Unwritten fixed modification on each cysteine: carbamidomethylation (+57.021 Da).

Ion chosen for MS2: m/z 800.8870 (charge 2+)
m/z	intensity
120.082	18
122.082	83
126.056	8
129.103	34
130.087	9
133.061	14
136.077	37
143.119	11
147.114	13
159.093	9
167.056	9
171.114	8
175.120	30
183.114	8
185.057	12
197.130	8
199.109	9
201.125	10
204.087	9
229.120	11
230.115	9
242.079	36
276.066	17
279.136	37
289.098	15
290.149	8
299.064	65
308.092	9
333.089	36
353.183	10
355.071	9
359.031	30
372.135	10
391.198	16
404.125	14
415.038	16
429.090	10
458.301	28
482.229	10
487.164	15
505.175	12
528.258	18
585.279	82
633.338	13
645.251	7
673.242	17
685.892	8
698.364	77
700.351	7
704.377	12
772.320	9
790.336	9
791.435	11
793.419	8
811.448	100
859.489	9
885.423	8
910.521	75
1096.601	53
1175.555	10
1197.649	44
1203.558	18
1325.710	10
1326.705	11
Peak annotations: y1 at 175.120 | y3 at 391.198 | y4 at 528.258 | y5 at 585.279 | y6 at 698.364 | y7 at 811.448 | y8 at 910.521 | y9 at 1096.601 | y10 at 1197.649 | y12 at 1325.710 | b2 at 276.066 | b3 at 333.089 | b4 at 404.125 | b5 at 505.175 | b5-H2O at 487.164 | b6-H2O at 673.242 | b7-H2O at 772.320 | int. LG-CO at 143.119 | int. LG at 171.114 | int. GAT at 230.115 | int. CGA at 289.098 | immonium W at 159.093 | y12 isotope at 1326.705
Hits:
#1 DCGATWVILGHSER, probability 99%
Theoretical neutral mass: 1599.7464 Da
Share of listed intensity explained: 50%
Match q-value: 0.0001
Observed mass: 1599.759 Da
Residues the ladder does not order: D1-C2, S12-E13

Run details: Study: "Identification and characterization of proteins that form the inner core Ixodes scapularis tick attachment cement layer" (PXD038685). The study covers Ixodes scapularis and Oryctolagus cuniculus. Cleaved with trypsin. Acquired on Q Exactive HF.